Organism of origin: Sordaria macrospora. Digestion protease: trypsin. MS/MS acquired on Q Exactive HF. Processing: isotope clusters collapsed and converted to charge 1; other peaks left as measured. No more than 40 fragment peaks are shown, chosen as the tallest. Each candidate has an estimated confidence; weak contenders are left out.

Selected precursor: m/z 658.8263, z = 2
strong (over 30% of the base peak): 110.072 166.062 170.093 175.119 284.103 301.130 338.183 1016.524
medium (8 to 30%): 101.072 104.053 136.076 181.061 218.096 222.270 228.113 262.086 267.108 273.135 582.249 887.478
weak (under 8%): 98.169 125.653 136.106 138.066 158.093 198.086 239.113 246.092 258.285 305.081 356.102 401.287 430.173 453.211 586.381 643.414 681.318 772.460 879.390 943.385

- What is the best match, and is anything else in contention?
  YHEDEIELIR (99%)

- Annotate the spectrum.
  y1 +R	175.119
y3 +LI	401.287
y5 +IE	643.414
y6 +E	772.460
y7 +D	887.478
y8 +E	1016.524
b2 +YH	301.130
b3 +E	430.173
y1-17	158.093
a2	273.135
internal HE-28	239.113
internal HE	267.108
immonium H	110.072
immonium Y	136.076

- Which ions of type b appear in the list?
  b2 and b3.

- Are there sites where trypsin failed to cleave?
  Missed sites: 0.

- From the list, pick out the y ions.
  y1, y3, y5, y6, y7 and y8.

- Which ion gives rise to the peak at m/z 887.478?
  m/z 887.478 is assigned as y7, that is, the last 7 residues (DEIELIR), charge 1+.